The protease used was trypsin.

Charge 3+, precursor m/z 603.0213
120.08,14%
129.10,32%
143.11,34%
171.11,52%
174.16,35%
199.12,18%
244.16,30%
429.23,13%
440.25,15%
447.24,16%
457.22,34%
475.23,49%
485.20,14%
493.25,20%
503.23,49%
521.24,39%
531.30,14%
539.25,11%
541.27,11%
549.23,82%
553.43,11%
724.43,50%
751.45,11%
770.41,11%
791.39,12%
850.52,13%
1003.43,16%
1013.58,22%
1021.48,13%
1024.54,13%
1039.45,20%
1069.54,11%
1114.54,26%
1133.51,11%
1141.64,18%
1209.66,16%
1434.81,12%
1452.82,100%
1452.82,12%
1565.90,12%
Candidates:
* VAALPTIQYVLEHKPK, 90%
PTMs: none | Elemental formula: C85H139N21O22 | Calculated monoisotopic mass: 1806.0404 Da | Precursor mass error: +0.9 ppm | Matched intensity: 26% | Backbone bonds with an ion: 7 of 15 | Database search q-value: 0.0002 | Peptide ends: one end was not made by the enzyme | Residues whose order the peaks leave open: V1-A2, P5-I7, L11-K16
Fragment matches: 1452.82: y12; 171.11: b2; 1013.58: y8; 1141.64: y9; 440.25: int. PTIQ; 850.52: y7; 1434.81: y12-H2O; 1565.90: y13; 751.45: y6